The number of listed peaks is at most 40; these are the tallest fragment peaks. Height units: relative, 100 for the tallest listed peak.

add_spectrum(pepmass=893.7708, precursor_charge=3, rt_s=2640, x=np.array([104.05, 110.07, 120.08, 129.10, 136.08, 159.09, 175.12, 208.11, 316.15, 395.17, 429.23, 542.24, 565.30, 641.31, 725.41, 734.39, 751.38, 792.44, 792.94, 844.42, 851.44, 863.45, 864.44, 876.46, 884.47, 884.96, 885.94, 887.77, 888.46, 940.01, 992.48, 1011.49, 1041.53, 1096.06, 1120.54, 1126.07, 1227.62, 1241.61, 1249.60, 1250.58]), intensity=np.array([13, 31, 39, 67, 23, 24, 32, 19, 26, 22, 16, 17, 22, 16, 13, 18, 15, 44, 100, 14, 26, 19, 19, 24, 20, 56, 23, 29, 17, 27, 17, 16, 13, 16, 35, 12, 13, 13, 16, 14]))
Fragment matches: 104.05 is imm. M | 120.08 is imm. F | 159.09 is imm. W | 175.12 is y1 | 208.11 is b2-H2O | 395.17 is b3-NH3 | 542.24 is b4-NH3 | 641.31 is b5-NH3 | 734.39 is y6 | 844.42 is b15(2+) | 863.45 is y7 | 887.77 is prec-H2O(3+) | 992.48 is y8 | 1011.49 is y18(2+) | 1120.54 is y10 | 1227.62 is y21(2+) | 1249.60 is y11
Likeliest peptide: QPWFVVAN[Deamidated]KMDLEGAEENLANFR, 0.70; alternatively Q[Deamidated]PWFVVANKMDLEGAEENLANFR, 0.05; alternatively anything else, 0.25
Neutral mass: 2678.291 Da

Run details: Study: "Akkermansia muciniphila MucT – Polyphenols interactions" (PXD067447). Taxonomy: Akkermansia muciniphila ATCC BAA-835. Sample details: strain: MucT (ATCC BAA-835); material: cells; medium: basal medium; treatment: vehicle control; time: 21 h. Proteolytic enzyme: trypsin. The measurements used Orbitrap Exploris 480 as the mass spectrometer and HCD for fragmentation.